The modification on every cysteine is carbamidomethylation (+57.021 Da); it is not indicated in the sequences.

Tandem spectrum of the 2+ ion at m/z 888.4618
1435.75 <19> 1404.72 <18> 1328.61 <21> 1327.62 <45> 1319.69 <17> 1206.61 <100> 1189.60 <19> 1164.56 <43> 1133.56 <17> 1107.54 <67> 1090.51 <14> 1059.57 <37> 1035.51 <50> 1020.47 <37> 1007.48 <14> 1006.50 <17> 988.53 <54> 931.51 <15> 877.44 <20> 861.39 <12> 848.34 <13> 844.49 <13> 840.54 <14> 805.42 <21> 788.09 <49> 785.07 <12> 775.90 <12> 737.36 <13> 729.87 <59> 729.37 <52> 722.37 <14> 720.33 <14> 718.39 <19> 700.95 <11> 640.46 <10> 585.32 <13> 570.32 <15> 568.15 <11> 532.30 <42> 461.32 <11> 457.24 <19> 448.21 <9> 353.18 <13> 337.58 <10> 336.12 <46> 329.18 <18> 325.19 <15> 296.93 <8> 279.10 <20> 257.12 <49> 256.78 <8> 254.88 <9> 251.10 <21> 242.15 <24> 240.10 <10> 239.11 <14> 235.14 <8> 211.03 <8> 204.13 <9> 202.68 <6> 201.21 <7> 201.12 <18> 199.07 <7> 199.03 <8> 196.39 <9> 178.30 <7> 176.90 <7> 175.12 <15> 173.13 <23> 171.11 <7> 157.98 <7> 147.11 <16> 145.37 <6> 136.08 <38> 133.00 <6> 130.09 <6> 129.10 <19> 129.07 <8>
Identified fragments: y1+ = 147.11, y5+ = 532.30, y6+ = 718.39, y7+ = 805.42, y9+ = 1006.50, y10+ = 1107.54, y11+ = 1206.61, y12+ = 1319.69, b2+ = 201.12, b3+ = 329.18, b4+ = 457.24, b5+ = 570.32, y1-H2O+ = 129.10, y1-NH3+ = 130.09, y10-NH3+ = 1090.51, y11-NH3+ = 1189.60, a2+ = 173.13
Sequence: SIQQIVTNSSWGQSIK (prob. 0.90)
PTMs: none
Share of listed intensity explained: 28%
Measured neutral mass: 1774.909 Da
Stretches of unproven order: S1-I2, N8-S9, G12-I15

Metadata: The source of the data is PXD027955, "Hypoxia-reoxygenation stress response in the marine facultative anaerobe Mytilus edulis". Organism of origin: Mytilus edulis. Sample conditions: material: digestive gland mitochondria; extract: phosphoprotein enrichment; treatment: normoxic control. Protein digestion was performed with trypsin. Analysis was carried out on Q Exactive.